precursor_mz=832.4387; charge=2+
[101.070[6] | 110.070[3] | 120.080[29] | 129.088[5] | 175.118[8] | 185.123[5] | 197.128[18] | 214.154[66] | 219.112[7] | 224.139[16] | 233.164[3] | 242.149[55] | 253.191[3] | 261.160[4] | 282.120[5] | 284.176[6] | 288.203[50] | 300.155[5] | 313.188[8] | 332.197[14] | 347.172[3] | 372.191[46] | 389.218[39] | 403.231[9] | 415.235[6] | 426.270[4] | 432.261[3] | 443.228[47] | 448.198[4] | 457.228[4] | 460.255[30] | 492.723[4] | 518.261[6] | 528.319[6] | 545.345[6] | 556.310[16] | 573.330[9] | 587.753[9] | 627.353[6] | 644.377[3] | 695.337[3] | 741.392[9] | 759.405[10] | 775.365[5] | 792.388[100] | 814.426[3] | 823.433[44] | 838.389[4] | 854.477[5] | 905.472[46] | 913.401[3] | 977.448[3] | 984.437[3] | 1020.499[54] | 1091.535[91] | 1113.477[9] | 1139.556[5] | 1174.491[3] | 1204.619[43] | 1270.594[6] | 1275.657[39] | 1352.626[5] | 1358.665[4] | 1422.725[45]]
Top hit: QLFALADIPYEDIR
Conf.: firm, 99%
Lower-ranked matches: -
Modified residues: none
Theoretical neutral mass: 1662.8617 Da
Matched intensity: 86%
Cleavages seen: 11 of 13
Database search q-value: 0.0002
Protein match: glutathione transferase (HPBE_LOCUS4656, A0A3P7WLV8)
Taxon: Heligmosomoides polygyrus
Specificity: one end was not made by the enzyme
Identified fragments:
[101.070[6] <a1> | 110.070[3] <none> | 120.080[29] <immonium F> | 129.088[5] <none> | 175.118[8] <y1> | 185.123[5] <none> | 197.128[18] <none> | 214.154[66] <a2> | 219.112[7] <int FA> | 224.139[16] <b2-H2O> | 233.164[3] <int LF-CO> | 242.149[55] <b2> | 253.191[3] <none> | 261.160[4] <int LF> | 282.120[5] <none> | 284.176[6] <none> | 288.203[50] <y2> | 300.155[5] <int LAD> | 313.188[8] <none> | 332.197[14] <int LFA> | 347.172[3] <none> | 372.191[46] <b3-NH3> | 389.218[39] <b3> | 403.231[9] <y3> | 415.235[6] <none> | 426.270[4] <none> | 432.261[3] <a4> | 443.228[47] <b4-NH3> | 448.198[4] <none> | 457.228[4] <none> | 460.255[30] <b4> | 492.723[4] <none> | 518.261[6] <none> | 528.319[6] <none> | 545.345[6] <none> | 556.310[16] <b5-NH3> | 573.330[9] <none> | 587.753[9] <none> | 627.353[6] <b6-NH3> | 644.377[3] <b6> | 695.337[3] <y5> | 741.392[9] <b7-H2O> | 759.405[10] <b7> | 775.365[5] <y6-NH3> | 792.388[100] <y6> | 814.426[3] <none> | 823.433[44] <precursor-H2O(2+)> | 838.389[4] <none> | 854.477[5] <b8-H2O> | 905.472[46] <y7> | 913.401[3] <none> | 977.448[3] <none> | 984.437[3] <none> | 1020.499[54] <y8> | 1091.535[91] <y9> | 1113.477[9] <none> | 1139.556[5] <none> | 1174.491[3] <none> | 1204.619[43] <y10> | 1270.594[6] <none> | 1275.657[39] <y11> | 1352.626[5] <none> | 1358.665[4] <b12-H2O> | 1422.725[45] <y12>]

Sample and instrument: Sampled organism(s): Heligmosomoides polygyrus bakeri. Recorded for this sample: material: excretory-secretory products; time: L4 stage (6 days post infection). The protease used was trypsin. These spectra were measured on LTQ Orbitrap Elite.